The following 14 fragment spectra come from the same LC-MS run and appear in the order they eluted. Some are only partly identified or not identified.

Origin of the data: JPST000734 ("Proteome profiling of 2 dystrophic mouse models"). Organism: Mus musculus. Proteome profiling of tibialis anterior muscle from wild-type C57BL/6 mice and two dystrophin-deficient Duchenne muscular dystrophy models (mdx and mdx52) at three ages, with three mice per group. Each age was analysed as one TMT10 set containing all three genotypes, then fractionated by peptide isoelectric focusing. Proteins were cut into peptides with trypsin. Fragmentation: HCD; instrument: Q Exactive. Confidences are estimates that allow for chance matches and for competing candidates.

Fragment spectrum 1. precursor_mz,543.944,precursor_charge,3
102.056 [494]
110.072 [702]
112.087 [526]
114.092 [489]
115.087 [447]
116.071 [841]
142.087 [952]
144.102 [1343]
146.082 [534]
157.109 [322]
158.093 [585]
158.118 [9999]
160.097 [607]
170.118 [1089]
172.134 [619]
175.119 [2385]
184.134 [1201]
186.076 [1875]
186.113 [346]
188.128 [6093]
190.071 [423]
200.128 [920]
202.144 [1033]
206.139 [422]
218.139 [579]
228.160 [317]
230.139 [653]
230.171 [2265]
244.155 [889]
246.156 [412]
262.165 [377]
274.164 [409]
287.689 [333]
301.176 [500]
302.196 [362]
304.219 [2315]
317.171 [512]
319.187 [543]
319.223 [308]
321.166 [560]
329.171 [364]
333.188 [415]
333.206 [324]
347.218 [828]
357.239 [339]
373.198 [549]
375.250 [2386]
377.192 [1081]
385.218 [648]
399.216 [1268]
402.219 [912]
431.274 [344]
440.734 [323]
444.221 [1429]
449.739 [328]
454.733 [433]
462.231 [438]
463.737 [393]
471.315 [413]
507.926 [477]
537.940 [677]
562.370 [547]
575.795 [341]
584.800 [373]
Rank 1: (tmt)-GDK(tmt)EIEESAR with a calcium ion in place of two protons (+37.947 Da); the site is not settled - 0.40; alternatively something unlisted - 0.60
Measured neutral mass: 1628.810 Da
What each peak is: immonium E (102.056); immonium R-NH3 (112.087); y_1-H2O (157.109); y_1-NH3 (158.093); y_1 (175.119); whole tag (230.171); y_2 (246.156); y_3 (333.188); b_2 (402.219); y_4-H2O (444.221); b_4-H2O²⁺ (454.733); y_4 (462.231); b_4²⁺ (463.737); parent-H2O³⁺ (537.940); b_6-H2O²⁺ (575.795); b_6²⁺ (584.800)

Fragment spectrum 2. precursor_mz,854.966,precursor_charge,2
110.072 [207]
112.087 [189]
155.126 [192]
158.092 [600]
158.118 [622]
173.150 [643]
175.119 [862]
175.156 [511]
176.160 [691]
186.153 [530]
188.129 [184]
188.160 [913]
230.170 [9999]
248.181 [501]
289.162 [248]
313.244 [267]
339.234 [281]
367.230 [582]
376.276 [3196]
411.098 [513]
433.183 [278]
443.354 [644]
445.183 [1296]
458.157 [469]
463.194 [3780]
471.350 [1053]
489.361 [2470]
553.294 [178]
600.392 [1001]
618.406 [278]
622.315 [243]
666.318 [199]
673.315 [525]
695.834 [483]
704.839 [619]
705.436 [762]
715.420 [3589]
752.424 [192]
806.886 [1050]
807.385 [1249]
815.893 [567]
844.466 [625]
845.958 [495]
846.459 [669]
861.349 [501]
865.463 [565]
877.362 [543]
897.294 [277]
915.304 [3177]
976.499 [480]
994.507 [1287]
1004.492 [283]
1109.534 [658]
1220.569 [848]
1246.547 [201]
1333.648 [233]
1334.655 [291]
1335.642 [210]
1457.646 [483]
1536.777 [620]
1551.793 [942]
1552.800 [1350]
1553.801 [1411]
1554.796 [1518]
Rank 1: K(tmt)LEDEC(cam)SELK(tmt) - 0.80; alternatively (tmt)-KLEDEC(cam)SELK(tmt) - 0.15
Positional isomers that this scan does not fully resolve.
Measured neutral mass: 1707.917 Da
What each peak is for the leading candidate: whole tag (230.170); y_1 (376.276); a_2 (443.354); b_2 (471.350); y_2 (489.361); b_3 (600.392); y_3 (618.406); y_4 (705.436); b_4 (715.420); b_5 (844.466); parent-H2O²⁺ (845.958); parent-NH3²⁺ (846.459); y_5 (865.463); y_6-H2O (976.499); y_6 (994.507); b_6 (1004.492); y_7 (1109.534); b_8 (1220.569); b_9 (1333.648); b_9 13C (1334.655)

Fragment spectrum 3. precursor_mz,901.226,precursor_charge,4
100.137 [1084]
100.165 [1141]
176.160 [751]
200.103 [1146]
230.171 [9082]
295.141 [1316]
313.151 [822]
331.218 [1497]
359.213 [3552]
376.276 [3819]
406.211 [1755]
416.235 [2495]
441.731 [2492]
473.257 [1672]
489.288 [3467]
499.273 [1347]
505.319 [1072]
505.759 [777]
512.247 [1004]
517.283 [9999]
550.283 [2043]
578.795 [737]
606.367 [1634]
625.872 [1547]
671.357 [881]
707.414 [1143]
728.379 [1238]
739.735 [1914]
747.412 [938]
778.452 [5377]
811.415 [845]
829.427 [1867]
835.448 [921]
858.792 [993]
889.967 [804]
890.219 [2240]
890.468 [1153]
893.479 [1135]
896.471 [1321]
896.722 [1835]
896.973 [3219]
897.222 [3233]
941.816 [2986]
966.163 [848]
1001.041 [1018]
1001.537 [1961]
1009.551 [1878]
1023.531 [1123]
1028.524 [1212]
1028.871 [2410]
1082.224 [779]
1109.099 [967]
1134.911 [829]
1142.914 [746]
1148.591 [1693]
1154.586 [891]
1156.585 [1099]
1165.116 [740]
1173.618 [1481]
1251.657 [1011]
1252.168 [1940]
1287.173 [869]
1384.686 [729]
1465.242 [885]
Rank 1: (tmt)-EGTPGGTAQAGVEAQPARAENEK(tmt)DATTEK(tmt) picked at isotope +1 - 0.99
Cleavages seen: 20 of 28
Protein's organism: Mus musculus
Measured neutral mass: 3600.875 Da (M+1 peak)
What each peak is: AQ internal (200.103); whole tag (230.171); GTPG internal (313.151); a_1 (331.218); b_1 (359.213); y_1 (376.276); b_2 (416.235); a_3 (489.288); b_3-H2O (499.273); y_2 (505.319); PGGTAQ internal (512.247); b_3 (517.283); y_3 (606.367); y_7²⁺ (625.872); b_5 (671.357); y_4 (707.414); b_6 (728.379); y_16³⁺ (739.735); y_9²⁺ (747.412); y_5 (778.452); b_7-H2O (811.415); b_7 (829.427); y_6 (893.479); parent-H2O⁴⁺ (896.471); parent-NH3⁴⁺ (896.722); parent-NH3⁴⁺ 13C (896.973); parent-NH3⁴⁺ 13C2 (897.222); b_24³⁺ (941.816); y_14-NH3²⁺ (1001.041); y_14-NH3²⁺ 13C (1001.537); y_14²⁺ (1009.551); b_9 (1028.524); y_26³⁺ (1028.871); y_16²⁺ (1109.099); b_11 (1156.585); y_17-NH3²⁺ (1165.116); y_17²⁺ (1173.618); y_19²⁺ (1251.657); y_19²⁺ 13C (1252.168); y_20²⁺ (1287.173); b_13 (1384.686)

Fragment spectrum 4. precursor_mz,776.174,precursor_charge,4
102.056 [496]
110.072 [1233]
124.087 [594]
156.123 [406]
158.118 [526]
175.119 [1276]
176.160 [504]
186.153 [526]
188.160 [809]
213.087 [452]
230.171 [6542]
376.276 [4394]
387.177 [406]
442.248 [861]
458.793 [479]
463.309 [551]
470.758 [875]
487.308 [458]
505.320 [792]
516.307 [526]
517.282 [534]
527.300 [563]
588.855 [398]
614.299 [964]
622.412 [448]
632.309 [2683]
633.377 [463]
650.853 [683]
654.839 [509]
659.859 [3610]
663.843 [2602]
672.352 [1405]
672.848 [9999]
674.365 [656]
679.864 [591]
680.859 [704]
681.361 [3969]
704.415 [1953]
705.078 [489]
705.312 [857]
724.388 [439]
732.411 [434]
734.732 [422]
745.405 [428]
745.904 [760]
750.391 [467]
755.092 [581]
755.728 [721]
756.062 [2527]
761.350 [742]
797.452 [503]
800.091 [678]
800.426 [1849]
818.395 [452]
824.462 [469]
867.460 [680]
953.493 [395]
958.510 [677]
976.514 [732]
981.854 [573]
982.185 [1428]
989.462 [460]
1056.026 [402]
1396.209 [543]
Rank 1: (tmt)-GTEDEVEK(tmt)YSE(me)SVK(tmt)DAQEK(tmt) - 0.70; alternatively (tmt)-GTEDEVEK(tmt)YSESVK(tmt)D(me)AQEK(tmt) - 0.10; alternatively (tmt)-GTEDEVE(me)K(tmt)YSESVK(tmt)DAQEK(tmt) - 0.05; alternatively something unlisted - 0.15
Positional isomers that this scan does not fully resolve.
Protein's organism: Mus musculus
Measured neutral mass: 3100.667 Da
What each peak is for the leading candidate: immonium E (102.056); whole tag (230.171); y_1 (376.276); y_2-H2O (487.308); y_2 (505.320); b_3 (517.282); y_6²⁺ (588.855); b_4-H2O (614.299); b_4 (632.309); y_3 (633.377); y_4 (704.415); y_12³⁺ (705.078); b_5 (761.350); b_15³⁺ (800.091); b_15³⁺ 13C (800.426); b_7 (989.462)

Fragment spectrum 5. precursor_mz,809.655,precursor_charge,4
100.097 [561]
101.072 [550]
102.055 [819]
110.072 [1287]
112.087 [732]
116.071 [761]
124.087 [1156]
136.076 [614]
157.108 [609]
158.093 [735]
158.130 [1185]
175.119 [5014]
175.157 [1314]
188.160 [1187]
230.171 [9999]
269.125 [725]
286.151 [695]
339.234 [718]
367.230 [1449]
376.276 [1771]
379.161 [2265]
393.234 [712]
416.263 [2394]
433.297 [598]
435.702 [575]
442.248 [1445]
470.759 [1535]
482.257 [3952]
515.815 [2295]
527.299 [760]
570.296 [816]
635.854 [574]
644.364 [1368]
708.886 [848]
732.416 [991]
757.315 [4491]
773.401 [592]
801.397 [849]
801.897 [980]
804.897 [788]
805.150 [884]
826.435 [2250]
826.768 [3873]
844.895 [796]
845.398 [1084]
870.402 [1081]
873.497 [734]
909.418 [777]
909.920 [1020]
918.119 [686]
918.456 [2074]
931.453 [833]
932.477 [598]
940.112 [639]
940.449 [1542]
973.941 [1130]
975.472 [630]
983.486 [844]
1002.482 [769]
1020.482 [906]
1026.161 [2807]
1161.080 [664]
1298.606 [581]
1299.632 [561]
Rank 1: (tmt)-HDC(cam)DLLREQYEEEQEGK(tmt)AELQR picked at isotope +2 - 0.99
Cleavages seen: 12 of 21
Measured neutral mass: 3234.591 Da (M+2 peak)
What each peak is: immonium Q (101.072); immonium E (102.055); immonium H (110.072); immonium R-NH3 (112.087); immonium Y (136.076); y_1-H2O (157.108); y_1-NH3 (158.093); y_1 (175.119); whole tag (230.171); y_2-NH3 (286.151); a_1 (339.234); b_1 (367.230); b_4²⁺ (379.161); y_3 (416.263); b_5²⁺ (435.702); b_2 (482.257); y_7²⁺ (515.815); y_4-H2O (527.299); b_7²⁺ (570.296); y_9-NH3²⁺ (635.854); y_9²⁺ (644.364); y_10²⁺ (708.886); b_4 (757.315); y_11²⁺ (773.401); parent-NH3⁴⁺ (804.897); parent-NH3⁴⁺ 13C (805.150); y_18³⁺ (826.435); y_18³⁺ 13C (826.768); b_11²⁺ (844.895); b_11²⁺ 13C (845.398); b_5 (870.402); b_12²⁺ (909.418); b_12²⁺ 13C (909.920); y_20³⁺ (918.119); y_20³⁺ 13C (918.456); b_19³⁺ (940.112); b_19³⁺ 13C (940.449); b_13²⁺ (973.941); b_6 (983.486)

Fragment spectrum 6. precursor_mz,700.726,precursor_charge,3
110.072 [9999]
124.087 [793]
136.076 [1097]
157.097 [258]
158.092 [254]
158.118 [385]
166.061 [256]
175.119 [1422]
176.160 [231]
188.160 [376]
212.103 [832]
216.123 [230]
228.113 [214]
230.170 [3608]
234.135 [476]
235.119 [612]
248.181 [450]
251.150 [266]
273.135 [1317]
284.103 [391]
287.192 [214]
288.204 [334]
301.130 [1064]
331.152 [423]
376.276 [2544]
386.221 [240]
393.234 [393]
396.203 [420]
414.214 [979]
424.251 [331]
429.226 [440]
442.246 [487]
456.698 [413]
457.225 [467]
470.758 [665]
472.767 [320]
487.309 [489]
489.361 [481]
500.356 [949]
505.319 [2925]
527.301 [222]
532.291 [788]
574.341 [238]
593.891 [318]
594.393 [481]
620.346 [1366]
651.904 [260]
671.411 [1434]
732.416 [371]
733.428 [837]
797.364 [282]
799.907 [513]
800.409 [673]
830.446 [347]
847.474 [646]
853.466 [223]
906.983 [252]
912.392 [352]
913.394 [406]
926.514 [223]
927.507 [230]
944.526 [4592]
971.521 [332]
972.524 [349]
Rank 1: (tmt)-GHEEDDITK(tmt)DIVLR picked at isotope +2 - 0.80; alternatively something unlisted - 0.20
Measured neutral mass: 2099.156 Da (M+2 peak)
What each peak is: immonium H (110.072); y_1-NH3 (158.092); y_1 (175.119); whole tag (230.170); b_1 (287.192); y_2 (288.204); b_2 (424.251); b_6²⁺ (456.698); y_4 (500.356); TK(tmt)D internal (574.341); y_8²⁺ (593.891); y_8²⁺ 13C (594.393); b_5 (797.364); b_10²⁺ (799.907); b_10²⁺ 13C (800.409); b_6 (912.392); b_6 13C (913.394)

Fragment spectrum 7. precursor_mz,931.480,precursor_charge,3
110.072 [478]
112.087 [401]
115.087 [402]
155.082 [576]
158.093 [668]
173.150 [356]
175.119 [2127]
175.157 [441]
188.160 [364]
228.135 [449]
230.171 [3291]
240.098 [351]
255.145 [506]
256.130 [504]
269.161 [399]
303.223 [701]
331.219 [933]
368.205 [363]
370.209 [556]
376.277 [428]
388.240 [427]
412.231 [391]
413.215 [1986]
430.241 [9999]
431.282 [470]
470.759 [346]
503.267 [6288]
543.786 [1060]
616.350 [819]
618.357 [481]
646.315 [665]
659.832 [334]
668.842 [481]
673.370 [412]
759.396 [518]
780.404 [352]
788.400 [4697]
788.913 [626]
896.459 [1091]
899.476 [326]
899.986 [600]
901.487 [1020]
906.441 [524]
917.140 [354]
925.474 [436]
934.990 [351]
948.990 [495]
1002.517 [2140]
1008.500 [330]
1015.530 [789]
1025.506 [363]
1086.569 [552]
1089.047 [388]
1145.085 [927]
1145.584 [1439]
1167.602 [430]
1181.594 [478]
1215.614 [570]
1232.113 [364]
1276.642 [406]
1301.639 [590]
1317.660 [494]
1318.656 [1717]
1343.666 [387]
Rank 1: (tmt)-TGDLGDINAEQLPGREHLSEPGTR picked at isotope +1 - 0.99
Cleavages seen: 18 of 23
Protein's organism: Mus musculus
Measured neutral mass: 2791.418 Da (M+1 peak)
What each peak is: immonium H (110.072); immonium R-NH3 (112.087); PG internal (155.082); y_1-NH3 (158.093); y_1 (175.119); IN internal (228.135); whole tag (230.171); PGT internal (256.130); a_1 (303.223); b_1 (331.219); b_2 (388.240); y_4-H2O (412.231); y_4-NH3 (413.215); y_4 (430.241); b_3 (503.267); b_4 (616.350); y_6 (646.315); y_12-NH3²⁺ (659.832); b_5 (673.370); y_7 (759.396); y_14-NH3²⁺ (780.404); b_6 (788.400); y_14²⁺ (788.913); y_8 (896.459); b_7 (901.487); parent-NH3³⁺ (925.474); y_18²⁺ (1002.517); b_17-NH3²⁺ (1008.500); b_8 (1015.530); y_9 (1025.506); b_9 (1086.569); y_21²⁺ (1145.085); y_21²⁺ 13C (1145.584); y_10 (1181.594); b_10 (1215.614); y_12-H2O (1317.660); y_12-NH3 (1318.656); b_11 (1343.666)

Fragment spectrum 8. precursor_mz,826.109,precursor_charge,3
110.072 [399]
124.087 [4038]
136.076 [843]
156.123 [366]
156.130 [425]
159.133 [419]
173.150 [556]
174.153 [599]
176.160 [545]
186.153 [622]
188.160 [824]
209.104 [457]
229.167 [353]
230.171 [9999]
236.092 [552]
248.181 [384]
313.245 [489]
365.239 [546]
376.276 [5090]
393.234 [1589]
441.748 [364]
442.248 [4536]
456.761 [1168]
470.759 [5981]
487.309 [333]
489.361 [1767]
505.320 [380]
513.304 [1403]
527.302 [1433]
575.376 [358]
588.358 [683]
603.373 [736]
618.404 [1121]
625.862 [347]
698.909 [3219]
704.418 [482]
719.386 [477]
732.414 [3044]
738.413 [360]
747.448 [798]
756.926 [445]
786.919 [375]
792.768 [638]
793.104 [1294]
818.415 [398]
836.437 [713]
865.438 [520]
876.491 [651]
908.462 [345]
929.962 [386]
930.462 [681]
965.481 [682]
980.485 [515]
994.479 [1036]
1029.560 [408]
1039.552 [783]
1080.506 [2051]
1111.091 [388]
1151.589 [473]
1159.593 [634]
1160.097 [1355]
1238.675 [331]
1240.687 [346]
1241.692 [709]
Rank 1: (tmt)-YSQK(succ)EDK(tmt)YEEEIK(tmt) - 0.85; alternatively something unlisted - 0.15
Cleavages seen: 10 of 12
Measured neutral mass: 2475.305 Da
What each peak is: immonium Y (136.076); whole tag (230.171); a_1 (365.239); y_1 (376.276); b_1 (393.234); y_2 (489.361); y_3 (618.404); y_7²⁺ (698.909); b_7²⁺ (719.386); y_4 (747.448); b_4 (836.437); b_9²⁺ (865.438); y_5 (876.491); b_10²⁺ (929.962); b_10²⁺ 13C (930.462); b_5 (965.481); b_11²⁺ (994.479); y_6 (1039.552); b_6 (1080.506)

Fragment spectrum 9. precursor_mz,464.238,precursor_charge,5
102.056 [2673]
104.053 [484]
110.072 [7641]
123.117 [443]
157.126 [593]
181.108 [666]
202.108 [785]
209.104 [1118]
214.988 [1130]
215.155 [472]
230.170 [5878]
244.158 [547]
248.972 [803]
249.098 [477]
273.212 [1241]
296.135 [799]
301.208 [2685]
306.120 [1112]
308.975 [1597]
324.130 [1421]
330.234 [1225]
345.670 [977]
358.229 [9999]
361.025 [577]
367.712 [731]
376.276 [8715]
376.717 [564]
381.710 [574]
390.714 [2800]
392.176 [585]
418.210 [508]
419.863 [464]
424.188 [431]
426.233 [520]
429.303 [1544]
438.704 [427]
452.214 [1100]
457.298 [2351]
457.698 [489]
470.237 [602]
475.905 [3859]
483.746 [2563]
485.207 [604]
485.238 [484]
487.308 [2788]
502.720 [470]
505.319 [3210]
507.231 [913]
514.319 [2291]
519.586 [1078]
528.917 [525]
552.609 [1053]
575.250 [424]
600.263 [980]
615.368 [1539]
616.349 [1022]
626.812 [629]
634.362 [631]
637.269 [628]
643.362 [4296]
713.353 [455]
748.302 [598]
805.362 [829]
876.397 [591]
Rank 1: (tmt)-AGVGEHADVPGPVMVEEK(tmt) and a calcium ion in place of two protons (+37.947 Da), position not fixed by the fragments - 0.90
Measured neutral mass: 2316.154 Da
What each peak is: immonium E (102.056); immonium M (104.053); immonium H (110.072); HA-CO internal (181.108); HA internal (209.104); whole tag (230.170); y_2-H2O²⁺ (244.158); a_1 (273.212); b_1 (301.208); GEH-H2O internal (306.120); GEH internal (324.130); a_2 (330.234); b_2 (358.229); y_1 (376.276); b_6-H2O²⁺ (381.710); b_6²⁺ (390.714); b_7²⁺ (426.233); a_3 (429.303); b_3 (457.298); y_2-H2O (487.308); b_8²⁺ (502.720); y_2 (505.319); b_4 (514.319); a_5 (615.368); y_3-H2O (616.349); y_3 (634.362); b_5 (643.362)

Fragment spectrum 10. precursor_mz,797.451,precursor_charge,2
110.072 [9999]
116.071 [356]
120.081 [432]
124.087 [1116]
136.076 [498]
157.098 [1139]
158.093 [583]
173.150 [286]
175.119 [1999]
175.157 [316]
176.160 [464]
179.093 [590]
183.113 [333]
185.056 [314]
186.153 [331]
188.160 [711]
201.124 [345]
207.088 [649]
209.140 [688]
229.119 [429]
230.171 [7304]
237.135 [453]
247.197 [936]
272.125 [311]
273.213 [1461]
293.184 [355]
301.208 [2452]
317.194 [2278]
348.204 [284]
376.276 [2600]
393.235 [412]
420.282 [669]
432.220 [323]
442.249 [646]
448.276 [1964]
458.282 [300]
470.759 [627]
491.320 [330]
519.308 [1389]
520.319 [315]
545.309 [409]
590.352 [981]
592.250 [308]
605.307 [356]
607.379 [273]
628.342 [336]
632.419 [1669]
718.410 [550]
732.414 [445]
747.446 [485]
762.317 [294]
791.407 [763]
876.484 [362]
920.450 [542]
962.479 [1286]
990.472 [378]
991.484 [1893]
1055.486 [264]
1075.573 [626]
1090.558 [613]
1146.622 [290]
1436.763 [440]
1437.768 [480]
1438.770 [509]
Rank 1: (tmt)-AFAAQEDLE(me)K(tmt) - 0.90
Cleavages seen: 9 of 9
Protein's organism: Mus musculus
Measured neutral mass: 1592.887 Da
What each peak is: immonium F (120.081); whole tag (230.171); a_1 (273.213); b_1 (301.208); y_1 (376.276); a_2 (420.282); b_2 (448.276); a_3 (491.320); b_3 (519.308); b_4 (590.352); y_3 (632.419); b_5 (718.410); y_4 (747.446); y_5 (876.484); b_7 (962.479); b_8 (1075.573); y_8 (1146.622)

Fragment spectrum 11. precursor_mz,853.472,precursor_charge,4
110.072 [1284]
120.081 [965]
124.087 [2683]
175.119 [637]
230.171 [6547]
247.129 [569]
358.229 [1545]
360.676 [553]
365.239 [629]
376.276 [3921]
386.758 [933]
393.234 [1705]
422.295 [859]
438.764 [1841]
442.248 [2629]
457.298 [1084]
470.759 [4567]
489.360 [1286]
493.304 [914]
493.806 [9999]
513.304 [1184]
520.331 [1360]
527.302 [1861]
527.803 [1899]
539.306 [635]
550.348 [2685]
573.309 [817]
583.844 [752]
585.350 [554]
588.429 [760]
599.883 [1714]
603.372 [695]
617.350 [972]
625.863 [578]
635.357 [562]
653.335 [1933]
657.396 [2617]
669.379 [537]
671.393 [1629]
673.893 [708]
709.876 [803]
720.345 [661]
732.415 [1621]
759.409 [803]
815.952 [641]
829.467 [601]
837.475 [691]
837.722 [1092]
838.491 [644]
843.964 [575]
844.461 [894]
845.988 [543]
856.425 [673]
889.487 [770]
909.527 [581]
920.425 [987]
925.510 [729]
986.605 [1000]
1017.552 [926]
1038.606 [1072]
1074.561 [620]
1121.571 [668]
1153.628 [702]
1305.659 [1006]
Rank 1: (tmt)-K(tmt)GQVDLVDTM(ox)AFLVIPNSTRDDSGK(tmt) picked at isotope +1 - 0.99
Cleavages seen: 13 of 24
Protein's organism: Mus musculus
Measured neutral mass: 3409.859 Da (M+1 peak)
What each peak is: immonium F (120.081); whole tag (230.171); y_1 (376.276); b_3²⁺ (386.758); b_5²⁺ (493.806); y_3 (520.331); b_6²⁺ (550.348); b_7²⁺ (599.883); y_4-H2O (617.350); y_4 (635.357); y_10²⁺ (653.335); b_8²⁺ (657.396); y_11²⁺ (709.876); y_12²⁺ (759.409); y_13²⁺ (815.952); y_14²⁺ (889.487); b_5 (986.605); y_10 (1305.659)

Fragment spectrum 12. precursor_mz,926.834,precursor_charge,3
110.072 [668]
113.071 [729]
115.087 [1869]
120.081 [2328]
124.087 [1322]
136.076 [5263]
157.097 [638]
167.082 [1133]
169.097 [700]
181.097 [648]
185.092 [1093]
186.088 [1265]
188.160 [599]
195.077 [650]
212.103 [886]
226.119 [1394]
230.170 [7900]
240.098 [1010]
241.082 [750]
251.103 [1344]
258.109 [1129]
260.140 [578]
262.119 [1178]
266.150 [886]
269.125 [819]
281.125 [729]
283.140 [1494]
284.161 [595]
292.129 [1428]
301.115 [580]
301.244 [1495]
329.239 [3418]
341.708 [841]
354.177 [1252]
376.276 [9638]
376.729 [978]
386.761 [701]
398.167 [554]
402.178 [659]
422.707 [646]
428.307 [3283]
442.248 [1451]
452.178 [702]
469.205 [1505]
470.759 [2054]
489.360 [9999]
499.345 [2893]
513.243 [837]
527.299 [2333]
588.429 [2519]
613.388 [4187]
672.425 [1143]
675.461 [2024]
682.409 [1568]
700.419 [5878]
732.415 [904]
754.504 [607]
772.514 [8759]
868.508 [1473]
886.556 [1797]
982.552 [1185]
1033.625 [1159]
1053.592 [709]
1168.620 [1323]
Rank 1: (tmt)-VVANSPANADYQ(deam)ERFNPSVLK(tmt) - 0.80; alternatively (tmt)-VVANSPANADYQERFNPSVLK(tmt) picked at isotope +1 - 0.10
Deamidation and a 13C precursor both add about 1 Da.
Measured neutral mass: 2777.480 Da
What each peak is for the leading candidate: immonium F (120.081); immonium Y (136.076); SP-CO internal (157.097); SP-H2O internal (167.082); PA internal (169.097); SP internal (185.092); AN internal (186.088); NP internal (212.103); whole tag (230.170); FN internal (262.119); PSV-H2O internal (266.150); PAN internal (283.140); PSV internal (284.161); NAD internal (301.115); a_1 (301.244); b_1 (329.239); PANA internal (354.177); y_1 (376.276); y_5²⁺ (386.761); b_2 (428.307); PANAD internal (469.205); y_2 (489.360); b_3 (499.345); y_3 (588.429); b_4 (613.388); a_5 (672.425); y_4 (675.461); b_5-H2O (682.409); b_5 (700.419); y_5-H2O (754.504); y_5 (772.514); b_7 (868.508); y_6 (886.556); b_8 (982.552); y_7 (1033.625); b_9 (1053.592); b_10 (1168.620)

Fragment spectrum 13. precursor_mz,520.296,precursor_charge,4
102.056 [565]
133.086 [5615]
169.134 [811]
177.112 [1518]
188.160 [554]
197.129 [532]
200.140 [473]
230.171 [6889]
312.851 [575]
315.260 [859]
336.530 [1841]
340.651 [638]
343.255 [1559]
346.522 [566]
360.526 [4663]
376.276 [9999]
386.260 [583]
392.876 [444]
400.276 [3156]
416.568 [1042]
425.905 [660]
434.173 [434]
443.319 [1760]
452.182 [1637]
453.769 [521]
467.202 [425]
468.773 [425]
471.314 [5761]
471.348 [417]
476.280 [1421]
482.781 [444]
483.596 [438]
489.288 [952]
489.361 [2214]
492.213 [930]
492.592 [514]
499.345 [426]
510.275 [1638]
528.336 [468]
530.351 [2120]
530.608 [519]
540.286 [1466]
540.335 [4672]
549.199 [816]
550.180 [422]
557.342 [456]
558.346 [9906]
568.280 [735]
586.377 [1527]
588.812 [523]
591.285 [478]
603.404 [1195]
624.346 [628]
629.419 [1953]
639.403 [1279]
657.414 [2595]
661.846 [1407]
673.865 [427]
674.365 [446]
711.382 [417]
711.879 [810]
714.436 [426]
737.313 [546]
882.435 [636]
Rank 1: (tmt)-LGASVVGIDPVAENIK(tmt), carrying a calcium ion in place of two protons (+37.947 Da) at an undetermined site - 0.90
Protein's organism: Mus musculus
Measured neutral mass: 2077.155 Da
What each peak is: immonium E (102.056); PV-CO internal (169.134); PV internal (197.129); whole tag (230.171); a_1 (315.260); b_1 (343.255); y_1 (376.276); b_2 (400.276); a_3 (443.319); b_3 (471.314); y_2-H2O (471.348); y_2 (489.361); a_4 (530.351); b_4-H2O (540.335); b_4 (558.346); y_8-NH3²⁺ (568.280); y_3-NH3 (586.377); y_3 (603.404); a_5 (629.419); b_5-H2O (639.403); b_5 (657.414); y_10²⁺ (661.846); y_11²⁺ (711.382); y_4-H2O (714.436)

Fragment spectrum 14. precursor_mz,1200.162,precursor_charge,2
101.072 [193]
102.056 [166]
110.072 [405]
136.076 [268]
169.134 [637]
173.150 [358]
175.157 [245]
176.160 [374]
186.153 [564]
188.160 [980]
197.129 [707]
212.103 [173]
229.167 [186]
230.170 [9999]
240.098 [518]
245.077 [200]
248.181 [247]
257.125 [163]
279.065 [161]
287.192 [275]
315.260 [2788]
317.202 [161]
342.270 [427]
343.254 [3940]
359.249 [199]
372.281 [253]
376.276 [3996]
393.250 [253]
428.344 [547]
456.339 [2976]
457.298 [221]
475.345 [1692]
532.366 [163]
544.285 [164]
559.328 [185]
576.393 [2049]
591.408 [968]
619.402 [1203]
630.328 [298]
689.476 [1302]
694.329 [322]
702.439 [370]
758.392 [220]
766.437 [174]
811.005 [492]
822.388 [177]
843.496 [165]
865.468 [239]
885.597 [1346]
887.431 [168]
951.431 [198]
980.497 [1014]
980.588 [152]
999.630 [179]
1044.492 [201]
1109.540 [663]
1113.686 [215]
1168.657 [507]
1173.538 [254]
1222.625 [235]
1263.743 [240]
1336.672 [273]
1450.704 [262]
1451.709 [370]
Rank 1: (tmt)-ILYM(ox)M(diox)DEINNPVLTVK(tmt) - 0.90
Cleavages seen: 12 of 15
Measured neutral mass: 2398.309 Da
What each peak is: immonium E (102.056); immonium Y (136.076); PV-CO internal (169.134); PV internal (197.129); NP internal (212.103); whole tag (230.170); DE internal (245.077); M(diox)D internal (279.065); a_1 (315.260); b_1 (343.254); y_1-NH3 (359.249); y_1 (376.276); a_2 (428.344); b_2 (456.339); y_2 (475.345); y_3 (576.393); a_3 (591.408); b_3 (619.402); y_4 (689.476); b_4-CH4SO (702.439); b_4 (766.437); b_5-CH4SO (865.468); y_6 (885.597); b_6-CH4SO (980.497); b_6 (1044.492); b_7-CH4SO (1109.540); y_8 (1113.686); b_7 (1173.538); b_8-CH4SO (1222.625); b_9-CH4SO (1336.672); b_10-CH4SO (1450.704); b_10-CH4SO 13C (1451.709)